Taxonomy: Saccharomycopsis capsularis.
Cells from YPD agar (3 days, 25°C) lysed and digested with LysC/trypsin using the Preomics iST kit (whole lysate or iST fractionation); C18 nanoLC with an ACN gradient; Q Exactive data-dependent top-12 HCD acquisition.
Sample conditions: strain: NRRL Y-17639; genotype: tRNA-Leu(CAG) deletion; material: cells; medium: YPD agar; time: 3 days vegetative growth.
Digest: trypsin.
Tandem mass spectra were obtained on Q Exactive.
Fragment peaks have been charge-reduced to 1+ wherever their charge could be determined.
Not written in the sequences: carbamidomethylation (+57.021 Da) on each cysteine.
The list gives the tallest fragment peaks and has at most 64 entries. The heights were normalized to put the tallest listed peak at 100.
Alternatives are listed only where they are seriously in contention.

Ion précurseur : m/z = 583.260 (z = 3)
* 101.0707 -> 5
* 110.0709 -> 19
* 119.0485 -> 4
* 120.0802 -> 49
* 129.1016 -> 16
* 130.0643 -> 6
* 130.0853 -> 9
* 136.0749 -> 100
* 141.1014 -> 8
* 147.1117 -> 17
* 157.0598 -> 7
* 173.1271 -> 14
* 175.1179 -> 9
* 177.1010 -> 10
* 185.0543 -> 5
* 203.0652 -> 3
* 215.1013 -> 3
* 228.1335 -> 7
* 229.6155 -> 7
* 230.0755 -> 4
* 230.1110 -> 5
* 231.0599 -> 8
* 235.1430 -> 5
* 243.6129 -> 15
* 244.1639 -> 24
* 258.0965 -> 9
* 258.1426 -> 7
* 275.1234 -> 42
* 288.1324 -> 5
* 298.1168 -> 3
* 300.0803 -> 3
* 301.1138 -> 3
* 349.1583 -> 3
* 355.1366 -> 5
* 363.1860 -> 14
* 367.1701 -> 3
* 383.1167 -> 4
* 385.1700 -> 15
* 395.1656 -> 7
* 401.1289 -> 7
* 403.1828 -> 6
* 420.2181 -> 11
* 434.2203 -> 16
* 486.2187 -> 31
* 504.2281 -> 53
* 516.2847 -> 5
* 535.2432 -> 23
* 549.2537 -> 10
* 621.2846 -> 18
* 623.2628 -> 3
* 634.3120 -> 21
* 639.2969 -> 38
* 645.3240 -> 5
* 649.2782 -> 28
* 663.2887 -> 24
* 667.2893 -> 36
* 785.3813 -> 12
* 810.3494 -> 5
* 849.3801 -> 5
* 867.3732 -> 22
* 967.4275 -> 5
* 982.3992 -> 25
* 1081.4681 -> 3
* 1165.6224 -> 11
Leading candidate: HHQTYVN(deam)GFNDASEK - almost certain, 99%
Calculated monoisotopic mass: 1746.7598 Da
Share of listed intensity explained: 70%
Cleavages seen: 12 of 14
Measured neutral mass: 1746.758 Da
Order not shown by the fragments: S13-E14
Marked peaks: 136.0749 imm(Y), 504.2281 b4+, 120.0802 imm(F), 275.1234 b2+, 639.2969 a5+, 667.2893 b5+, 486.2187 b4-H2O+, 649.2782 b5-H2O+, 982.3992 y9+, 663.2887 y6+, 867.3732 y8+, 110.0709 imm(H), 147.1117 y1+, 129.1016 y1-H2O+, 434.2203 y4+, 385.1700 b3-H2O+, 243.6129 b4-H2O++, 363.1860 y3+, 549.2537 y5+, 130.0853 y1-NH3+, 258.1426 y2-H2O+, 403.1828 b3+, 849.3801 y8-H2O+, 230.1110 int. QT, 101.0707 imm(Q), 810.3494 y7+, 230.0755 int. ND, 301.1138 int. NDA, 215.1013 int. VN(deam), 1081.4681 y10+, 349.1583 int. HQT-H2O, 367.1701 int. HQT